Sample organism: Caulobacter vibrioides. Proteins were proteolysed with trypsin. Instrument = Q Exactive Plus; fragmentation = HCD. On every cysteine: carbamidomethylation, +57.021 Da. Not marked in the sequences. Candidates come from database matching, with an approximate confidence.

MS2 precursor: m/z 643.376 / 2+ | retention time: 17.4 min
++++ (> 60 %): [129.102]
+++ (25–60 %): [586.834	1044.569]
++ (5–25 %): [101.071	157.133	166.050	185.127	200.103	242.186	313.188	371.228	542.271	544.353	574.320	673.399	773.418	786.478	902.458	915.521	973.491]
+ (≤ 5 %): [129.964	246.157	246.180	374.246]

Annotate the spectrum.
1044.57: y(9), 586.83: y(10)²⁺, 544.35: y(5), 673.40: y(6), 242.19: b(2), 786.48: y(7), 915.52: y(8), 371.23: b(3), 374.25: y(3), 246.16: y(2)

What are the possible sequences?
LKEEIEGLKAR [99%]
Likely co-fragmented peptide: IAQAEAQAAADVK, 2+, precursor 643.34. Ions: 185.13: b(2), 246.18: y(2), 313.19: b(3), 574.32: y(6), 773.42: y(8), 902.46: y(9), 973.49: y(10)